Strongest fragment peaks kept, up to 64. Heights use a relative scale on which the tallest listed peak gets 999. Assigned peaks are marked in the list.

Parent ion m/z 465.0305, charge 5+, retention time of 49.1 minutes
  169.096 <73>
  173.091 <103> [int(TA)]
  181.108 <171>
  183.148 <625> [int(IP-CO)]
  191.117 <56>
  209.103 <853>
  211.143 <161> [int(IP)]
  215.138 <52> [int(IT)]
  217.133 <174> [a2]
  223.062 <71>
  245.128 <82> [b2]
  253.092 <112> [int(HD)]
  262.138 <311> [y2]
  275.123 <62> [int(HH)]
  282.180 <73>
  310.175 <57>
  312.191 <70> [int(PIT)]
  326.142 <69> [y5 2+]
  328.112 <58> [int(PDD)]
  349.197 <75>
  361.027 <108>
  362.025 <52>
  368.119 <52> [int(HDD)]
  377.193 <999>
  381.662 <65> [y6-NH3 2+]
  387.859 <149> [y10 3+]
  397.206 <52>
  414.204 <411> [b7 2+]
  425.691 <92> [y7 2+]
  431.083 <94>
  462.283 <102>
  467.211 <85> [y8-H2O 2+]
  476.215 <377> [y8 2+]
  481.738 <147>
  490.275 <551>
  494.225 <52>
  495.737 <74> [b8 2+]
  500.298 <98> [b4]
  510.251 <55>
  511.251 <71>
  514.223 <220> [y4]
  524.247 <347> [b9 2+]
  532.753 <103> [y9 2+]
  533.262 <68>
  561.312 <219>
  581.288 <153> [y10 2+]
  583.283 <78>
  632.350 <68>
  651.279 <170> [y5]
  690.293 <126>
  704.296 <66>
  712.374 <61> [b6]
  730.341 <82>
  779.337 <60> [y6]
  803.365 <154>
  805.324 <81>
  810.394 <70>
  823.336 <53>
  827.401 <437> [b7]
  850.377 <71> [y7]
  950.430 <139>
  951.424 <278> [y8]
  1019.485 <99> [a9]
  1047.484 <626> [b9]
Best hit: PFVRPDDYGIPITAQHHDDK
Conf.: 99%
Modified residues: none
Formula: C104H153N29O32
Monoisotopic mass: 2320.1236 Da
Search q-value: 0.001
Source protein: Putative Nitrite oxidoreductase, alpha subunit (NITMOv2_4538, A0A0K2GJY5)
Position in protein: 862-881
Taxon: Nitrospira moscoviensis
Cleavage: one end was not made by the enzyme

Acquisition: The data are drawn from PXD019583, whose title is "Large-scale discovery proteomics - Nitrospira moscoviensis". Organism(s): Nitrospira moscoviensis. Sample conditions: run type: fraction series; strain: M-1; genome: NZ_CP011801.1; material: cells; medium: NOB mineral salts medium with nitrite; setting: membrane bioreactor, steady state; extract: soluble protein fraction, high pH reversed-phase fractionated; fraction: high pH fraction 6. Peptides were generated by digestion with trypsin. Recorded on Q Exactive.